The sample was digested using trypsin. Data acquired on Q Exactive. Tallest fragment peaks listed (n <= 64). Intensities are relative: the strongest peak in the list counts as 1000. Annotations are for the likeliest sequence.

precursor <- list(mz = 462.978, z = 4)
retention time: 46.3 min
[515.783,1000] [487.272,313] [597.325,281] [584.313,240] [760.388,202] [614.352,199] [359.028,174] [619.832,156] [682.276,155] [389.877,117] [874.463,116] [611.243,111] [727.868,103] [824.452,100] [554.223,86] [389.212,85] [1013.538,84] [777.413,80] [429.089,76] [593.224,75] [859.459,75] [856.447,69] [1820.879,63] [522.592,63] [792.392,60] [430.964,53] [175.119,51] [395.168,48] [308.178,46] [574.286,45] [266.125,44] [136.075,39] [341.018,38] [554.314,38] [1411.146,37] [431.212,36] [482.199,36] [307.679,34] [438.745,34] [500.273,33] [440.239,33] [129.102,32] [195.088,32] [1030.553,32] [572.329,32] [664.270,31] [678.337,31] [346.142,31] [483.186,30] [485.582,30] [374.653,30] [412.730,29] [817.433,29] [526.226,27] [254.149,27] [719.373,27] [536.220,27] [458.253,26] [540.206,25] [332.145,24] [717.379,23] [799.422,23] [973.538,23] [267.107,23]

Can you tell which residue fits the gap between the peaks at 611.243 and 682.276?
The interval measures 71.033 and matches alanine (A), residue mass 71.037.

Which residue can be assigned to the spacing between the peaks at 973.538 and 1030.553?
The two peaks differ by 57.015; this matches glycine (G), residue mass 57.021.

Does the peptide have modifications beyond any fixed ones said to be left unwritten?
Nope.

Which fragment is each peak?
175.119,y1
614.352,y4
307.679,y4²⁺
777.413,y5
389.212,y5²⁺
438.745,y6²⁺
973.538,y7
487.272,y7²⁺
1030.553,y8
515.783,y8²⁺
584.313,y9²⁺
389.877,y9³⁺
619.832,y10²⁺
727.868,y12²⁺
485.582,y12³⁺
792.392,y13²⁺
574.286,y14³⁺
430.964,y14⁴⁺
266.125,b3
395.168,b4
482.199,b5
611.243,b6
682.276,b7
500.273,y3-NH3
597.325,y4-NH3
760.388,y5-NH3
859.459,y6-NH3
1013.538,y8-NH3
664.270,b7-H2O
195.088,int. GH
254.149,int. GPV
267.107,int. HE
440.239,int. PWR
483.186,int. HESE
799.422,int. PVYPWR
136.075,imm(Y)
431.212,y14⁴⁺ M+1

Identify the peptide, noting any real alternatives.
AGHESEAHGPVYPWRR (confidence 99%)